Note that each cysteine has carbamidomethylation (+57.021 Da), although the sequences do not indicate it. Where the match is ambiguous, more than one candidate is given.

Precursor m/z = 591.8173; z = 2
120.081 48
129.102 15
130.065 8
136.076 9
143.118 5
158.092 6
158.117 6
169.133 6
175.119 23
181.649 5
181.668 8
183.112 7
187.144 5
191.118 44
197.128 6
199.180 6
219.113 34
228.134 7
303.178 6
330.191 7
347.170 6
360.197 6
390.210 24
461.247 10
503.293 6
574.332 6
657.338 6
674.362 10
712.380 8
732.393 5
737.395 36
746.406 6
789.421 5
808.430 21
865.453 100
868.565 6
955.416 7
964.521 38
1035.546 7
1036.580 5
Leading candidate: FAVGAFTNLSR [near certain]
Elemental formula: C54H83N15O15; Precursor error: +0.6 ppm; Matched intensity: 63%; Species: Mycobacterium tuberculosis; Observed mass: 1181.620 Da; Stretches of unproven order: F1-A2, F6-S10
Fragment ions: imm(F) at 120.081, y1-17 at 158.092, y1 at 175.119, a2 at 191.118, b2 at 219.113, int NL at 228.134, y6-18^2+ at 360.197, y6 at 737.395, y7 at 808.430, y8 at 865.453, y9 at 964.521

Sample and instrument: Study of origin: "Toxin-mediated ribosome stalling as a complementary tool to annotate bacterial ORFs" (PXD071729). Sample from Mycobacterium tuberculosis H37Rv. Digest: trypsin. For these measurements the instrument was Orbitrap Eclipse.